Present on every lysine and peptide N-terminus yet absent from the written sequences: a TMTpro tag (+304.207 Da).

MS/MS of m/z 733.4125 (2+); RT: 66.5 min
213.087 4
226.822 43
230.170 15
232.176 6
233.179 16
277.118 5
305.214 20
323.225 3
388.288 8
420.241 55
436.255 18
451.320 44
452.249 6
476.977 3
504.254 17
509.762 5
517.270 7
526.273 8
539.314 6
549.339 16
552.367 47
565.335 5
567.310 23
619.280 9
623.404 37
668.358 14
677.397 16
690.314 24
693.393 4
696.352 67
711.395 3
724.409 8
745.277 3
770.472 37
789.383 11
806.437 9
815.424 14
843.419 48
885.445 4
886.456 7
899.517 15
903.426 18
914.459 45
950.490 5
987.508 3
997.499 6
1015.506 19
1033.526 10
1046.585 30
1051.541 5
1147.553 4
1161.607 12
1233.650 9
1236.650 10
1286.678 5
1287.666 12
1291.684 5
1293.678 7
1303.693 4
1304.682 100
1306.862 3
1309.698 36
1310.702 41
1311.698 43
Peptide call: DFEFATK
Estimated confidence: secure, 99%
Matched intensity: 48%; Neutral mass: 1464.810 Da; Order not fixed by the main ion series: none
Explained peaks:
- int FE, 277.118
- whole tag, 305.214
- b1, 420.241
- y1, 451.320
- a2, 539.314
- y2, 552.367
- b2, 567.310
- y3, 623.404
- a3, 668.358
- b3, 696.352
- prec-18^2+, 724.409
- y4, 770.472
- a4, 815.424
- b4, 843.419
- y5, 899.517
- b5, 914.459
- a6, 987.508
- b6-18, 997.499
- b6, 1015.506
- y6, 1046.585
Probably mixed in: M[Oxidation]IQEQTMLNVADNSGAR (3+, m/z 733.37): y5 504.254, b2 565.335, y6 619.280, y7 690.314, b3 693.393, y8 789.383, y9 903.426, b5 950.490, b6 1051.541, y11 1147.553

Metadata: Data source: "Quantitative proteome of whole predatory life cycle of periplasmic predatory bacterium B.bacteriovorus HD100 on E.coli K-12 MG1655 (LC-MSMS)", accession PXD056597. Sample origin: Bdellovibrio bacteriovorus HD100. Experimental condition: strain: HD100 and K-12 MG1655; material: cell pellet; genotype: wild type; medium: Ca/HEPES buffer. enzyme=trypsin. Acquired on Orbitrap Fusion Lumos.